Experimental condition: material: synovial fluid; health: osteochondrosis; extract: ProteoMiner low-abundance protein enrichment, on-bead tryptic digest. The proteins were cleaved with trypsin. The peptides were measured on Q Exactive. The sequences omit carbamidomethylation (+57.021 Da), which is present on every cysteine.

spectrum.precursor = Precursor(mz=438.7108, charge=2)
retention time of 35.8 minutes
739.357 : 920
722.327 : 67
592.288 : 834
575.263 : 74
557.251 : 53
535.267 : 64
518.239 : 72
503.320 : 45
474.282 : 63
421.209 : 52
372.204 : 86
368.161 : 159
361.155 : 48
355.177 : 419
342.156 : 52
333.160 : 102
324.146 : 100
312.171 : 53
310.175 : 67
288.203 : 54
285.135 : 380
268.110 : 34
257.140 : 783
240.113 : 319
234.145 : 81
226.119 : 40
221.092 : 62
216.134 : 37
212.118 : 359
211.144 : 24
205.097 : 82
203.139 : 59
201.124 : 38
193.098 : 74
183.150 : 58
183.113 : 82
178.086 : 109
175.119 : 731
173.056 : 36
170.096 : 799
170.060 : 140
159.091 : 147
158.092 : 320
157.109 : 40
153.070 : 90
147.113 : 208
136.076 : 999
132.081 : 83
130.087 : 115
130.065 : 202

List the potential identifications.
HFSCGLR
Match confidence: 0.95

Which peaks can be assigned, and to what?
157.109 (y1-18) | 158.092 (y1-17) | 175.119 (y1) | 257.140 (a2) | 285.135 (b2) | 288.203 (y2) | 575.263 (y5-17) | 592.288 (y5) | 722.327 (y6-17) | 739.357 (y6)

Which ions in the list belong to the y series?
y1, y2, y5 and y6.

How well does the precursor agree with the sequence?
Error in ppm: -0.2 (calculated m/z 438.7109).